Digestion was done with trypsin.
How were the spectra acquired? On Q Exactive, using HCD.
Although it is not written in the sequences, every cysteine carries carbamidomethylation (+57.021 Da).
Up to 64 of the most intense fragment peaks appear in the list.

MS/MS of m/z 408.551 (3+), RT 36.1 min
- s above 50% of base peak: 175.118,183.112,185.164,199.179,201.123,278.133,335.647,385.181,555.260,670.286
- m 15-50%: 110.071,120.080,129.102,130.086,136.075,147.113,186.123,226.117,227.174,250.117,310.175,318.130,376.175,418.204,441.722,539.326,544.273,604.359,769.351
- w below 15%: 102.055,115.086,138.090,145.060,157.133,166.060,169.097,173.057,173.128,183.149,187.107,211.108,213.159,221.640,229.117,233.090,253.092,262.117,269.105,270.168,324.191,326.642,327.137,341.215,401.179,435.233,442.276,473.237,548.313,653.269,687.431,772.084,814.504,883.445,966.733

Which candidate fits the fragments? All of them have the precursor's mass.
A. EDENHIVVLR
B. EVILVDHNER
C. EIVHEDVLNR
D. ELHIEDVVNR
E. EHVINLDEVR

Answer: B, EVILVDHNER.

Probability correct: 99%
Assigned peaks:
m/z 102.055: a1
m/z 110.071: H immonium
m/z 175.118: y1
m/z 185.164: internal VI-28
m/z 199.179: internal IL-28
m/z 201.123: a2
m/z 211.108: b2-18
m/z 213.159: internal VI
m/z 227.174: internal IL
m/z 229.117: b2
m/z 253.092: internal DH
m/z 278.133: y4^2
m/z 324.191: b3-18
m/z 326.642: y5-18^2
m/z 327.137: y5-17^2
m/z 335.647: y5^2
m/z 376.175: y6-18^2
m/z 385.181: y6^2
m/z 401.179: y3-17
m/z 418.204: y3
m/z 441.722: y7^2
m/z 555.260: y4
m/z 670.286: y5
m/z 769.351: y6